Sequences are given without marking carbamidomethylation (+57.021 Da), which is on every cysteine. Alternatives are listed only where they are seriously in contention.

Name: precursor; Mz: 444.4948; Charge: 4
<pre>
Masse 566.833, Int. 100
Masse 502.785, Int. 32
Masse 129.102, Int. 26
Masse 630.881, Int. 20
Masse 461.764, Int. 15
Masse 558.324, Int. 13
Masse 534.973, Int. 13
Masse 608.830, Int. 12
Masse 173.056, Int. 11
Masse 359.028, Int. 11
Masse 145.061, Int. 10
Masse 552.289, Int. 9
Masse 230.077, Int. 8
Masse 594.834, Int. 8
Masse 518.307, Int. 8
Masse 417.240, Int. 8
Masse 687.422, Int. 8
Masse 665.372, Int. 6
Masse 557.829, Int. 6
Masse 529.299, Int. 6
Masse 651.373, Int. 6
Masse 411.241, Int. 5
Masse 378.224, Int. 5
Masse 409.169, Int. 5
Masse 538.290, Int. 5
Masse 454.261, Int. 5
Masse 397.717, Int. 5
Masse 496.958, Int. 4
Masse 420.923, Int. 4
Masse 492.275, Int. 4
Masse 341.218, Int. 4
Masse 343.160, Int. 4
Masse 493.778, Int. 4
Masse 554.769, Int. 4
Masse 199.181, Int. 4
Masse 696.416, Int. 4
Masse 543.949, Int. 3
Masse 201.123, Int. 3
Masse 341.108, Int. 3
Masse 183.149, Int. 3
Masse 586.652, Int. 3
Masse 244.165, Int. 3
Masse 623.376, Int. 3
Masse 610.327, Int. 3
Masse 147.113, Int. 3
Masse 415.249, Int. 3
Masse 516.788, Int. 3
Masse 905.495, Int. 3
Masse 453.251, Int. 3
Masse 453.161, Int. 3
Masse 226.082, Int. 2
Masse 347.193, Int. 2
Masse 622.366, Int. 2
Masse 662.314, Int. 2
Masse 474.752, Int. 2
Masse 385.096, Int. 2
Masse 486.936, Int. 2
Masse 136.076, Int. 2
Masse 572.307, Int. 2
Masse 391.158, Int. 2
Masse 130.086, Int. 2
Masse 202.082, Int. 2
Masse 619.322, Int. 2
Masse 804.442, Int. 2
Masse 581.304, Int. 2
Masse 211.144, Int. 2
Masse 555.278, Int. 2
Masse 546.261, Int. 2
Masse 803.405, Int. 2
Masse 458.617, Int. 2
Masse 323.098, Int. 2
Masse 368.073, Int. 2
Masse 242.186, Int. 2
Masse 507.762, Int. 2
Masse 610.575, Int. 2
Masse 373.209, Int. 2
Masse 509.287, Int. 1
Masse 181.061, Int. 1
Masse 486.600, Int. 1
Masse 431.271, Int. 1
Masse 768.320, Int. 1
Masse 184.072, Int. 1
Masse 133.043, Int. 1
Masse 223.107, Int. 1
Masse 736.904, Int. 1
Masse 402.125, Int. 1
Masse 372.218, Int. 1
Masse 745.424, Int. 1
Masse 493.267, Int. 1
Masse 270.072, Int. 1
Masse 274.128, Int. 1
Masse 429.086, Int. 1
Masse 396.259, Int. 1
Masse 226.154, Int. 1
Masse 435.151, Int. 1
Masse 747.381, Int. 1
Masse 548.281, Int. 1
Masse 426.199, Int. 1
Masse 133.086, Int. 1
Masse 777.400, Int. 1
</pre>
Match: [+43.0058]-ENDIKPLTSFRQRK
ID confidence: secure, 99%
Mods: carbamylation on the N-terminus; Formula: C76H127N25O24; Observed mass: 1773.950 Da
Annotated peaks: 147.113 is y1 | 431.271 is y3 | 411.241 is y6^2+ | 461.764 is y7^2+ | 518.307 is y8^2+ | 566.833 is y9^2+ | 378.224 is y9^3+ | 630.881 is y10^2+ | 420.923 is y10^3+ | 687.422 is y11^2+ | 458.617 is y11^3+ | 496.958 is y12^3+ | 534.973 is y13^3+ | 173.056 is b1 | 402.125 is b3 | 129.102 is y1-H2O | 130.086 is y1-NH3 | 804.442 is y6-NH3 | 905.495 is y7-NH3 | 453.251 is y7-NH3^2+ | 557.829 is y9-H2O^2+ | 558.324 is y9-NH3^2+ | 622.366 is y10-NH3^2+ | 270.072 is b2-NH3 | 385.096 is b3-NH3 | 145.061 is a1 | 183.149 is int. PL-CO | 202.082 is int. ND-CO | 211.144 is int. PL | 226.154 is int. KP | 230.077 is int. ND | 242.186 is int. IK | 343.160 is int. NDI

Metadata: Sampled organism(s): Homo sapiens. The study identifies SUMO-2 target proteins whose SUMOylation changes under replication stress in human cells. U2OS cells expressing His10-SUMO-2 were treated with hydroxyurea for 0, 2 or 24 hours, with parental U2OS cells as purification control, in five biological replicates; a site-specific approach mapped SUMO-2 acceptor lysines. Sample details: strain: U2OS; treatment: untreated; time: 0 h; extract: His10-SUMO-2 conjugate purification (denaturing). Digestion of the proteins employed trypsin. Acquired with HCD fragmentation.